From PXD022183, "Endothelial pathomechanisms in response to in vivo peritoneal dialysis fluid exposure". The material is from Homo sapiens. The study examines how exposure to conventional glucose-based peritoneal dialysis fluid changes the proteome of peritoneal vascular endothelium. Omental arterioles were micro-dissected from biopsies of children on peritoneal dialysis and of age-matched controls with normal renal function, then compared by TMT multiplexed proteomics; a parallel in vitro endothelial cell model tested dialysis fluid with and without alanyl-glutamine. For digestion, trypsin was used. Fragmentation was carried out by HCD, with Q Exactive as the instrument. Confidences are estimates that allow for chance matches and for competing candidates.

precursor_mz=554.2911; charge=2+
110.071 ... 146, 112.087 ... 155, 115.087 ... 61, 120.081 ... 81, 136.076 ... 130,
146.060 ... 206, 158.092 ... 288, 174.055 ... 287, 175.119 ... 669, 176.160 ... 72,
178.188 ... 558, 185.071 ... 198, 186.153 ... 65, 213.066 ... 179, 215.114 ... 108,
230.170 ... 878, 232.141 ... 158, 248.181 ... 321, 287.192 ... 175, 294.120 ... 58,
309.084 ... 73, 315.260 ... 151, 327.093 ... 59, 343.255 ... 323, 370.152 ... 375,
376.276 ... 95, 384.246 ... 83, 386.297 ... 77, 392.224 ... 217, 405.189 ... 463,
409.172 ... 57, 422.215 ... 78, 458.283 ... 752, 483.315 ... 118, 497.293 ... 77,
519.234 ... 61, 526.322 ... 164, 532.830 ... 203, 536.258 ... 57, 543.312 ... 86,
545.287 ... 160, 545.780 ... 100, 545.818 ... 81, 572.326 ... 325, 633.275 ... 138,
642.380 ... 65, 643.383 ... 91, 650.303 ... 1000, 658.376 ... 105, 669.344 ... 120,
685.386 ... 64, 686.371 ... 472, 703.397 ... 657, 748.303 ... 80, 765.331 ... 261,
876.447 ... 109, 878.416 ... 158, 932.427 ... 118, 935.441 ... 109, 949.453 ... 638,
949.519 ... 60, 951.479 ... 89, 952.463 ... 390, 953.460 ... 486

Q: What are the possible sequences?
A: (+229.16)-LDNNW(+3.99)GR (good, 90%)

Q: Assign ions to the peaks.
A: Imm-R-NH3 (112.087); y1-NH3 (158.092); y1 (175.119); y2-NH3 (215.114); intact tag (230.170); y2 (232.141); a1 (315.260); b1 (343.255); y3-NH3 (405.189); y3 (422.215); b2 (458.283); y4-NH3 (519.234); y4 (536.258); p-H2O++ (545.287); p-NH3++ (545.780); b3 (572.326); y5-NH3 (633.275); y5 (650.303); a4 (658.376); b4-NH3 (669.344); b4 (686.371); y6-NH3 (748.303); y6 (765.331); b5 (876.447)